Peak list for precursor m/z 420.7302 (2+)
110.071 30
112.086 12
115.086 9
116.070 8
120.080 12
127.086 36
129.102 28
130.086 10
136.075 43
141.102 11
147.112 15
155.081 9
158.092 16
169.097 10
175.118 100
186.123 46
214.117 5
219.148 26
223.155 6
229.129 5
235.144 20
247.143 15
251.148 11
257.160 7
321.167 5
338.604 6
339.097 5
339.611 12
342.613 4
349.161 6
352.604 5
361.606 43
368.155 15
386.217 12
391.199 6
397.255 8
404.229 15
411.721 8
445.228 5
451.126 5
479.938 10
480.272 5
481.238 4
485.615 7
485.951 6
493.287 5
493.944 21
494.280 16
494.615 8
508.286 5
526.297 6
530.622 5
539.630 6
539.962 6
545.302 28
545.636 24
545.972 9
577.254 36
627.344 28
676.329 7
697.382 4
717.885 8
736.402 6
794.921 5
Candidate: NVTEHLK
Est. probability: 98%
Also possible: none
Share of listed intensity explained: 20% | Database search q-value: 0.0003 | Source protein: Zinc finger MYM-type protein 4 (ZMYM4, Q5VZL5) | Species: Homo sapiens | Measured neutral mass: 839.446 Da
Peak labels: 147.112: y1+ | 397.255: y3+ | 526.297: y4+ | 627.344: y5+ | 214.117: b2+ | 129.102: y1-H2O+ | 130.086: y1-NH3+ | 508.286: y4-H2O+ | 186.123: a2+ | 411.721: precursor-H2O++ | 110.071: H immonium

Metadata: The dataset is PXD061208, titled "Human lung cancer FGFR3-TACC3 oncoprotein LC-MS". Sample species: Homo sapiens. Proteolytic enzyme: trypsin. The measurements used Orbitrap Exploris 480 as the mass spectrometer and HCD for fragmentation.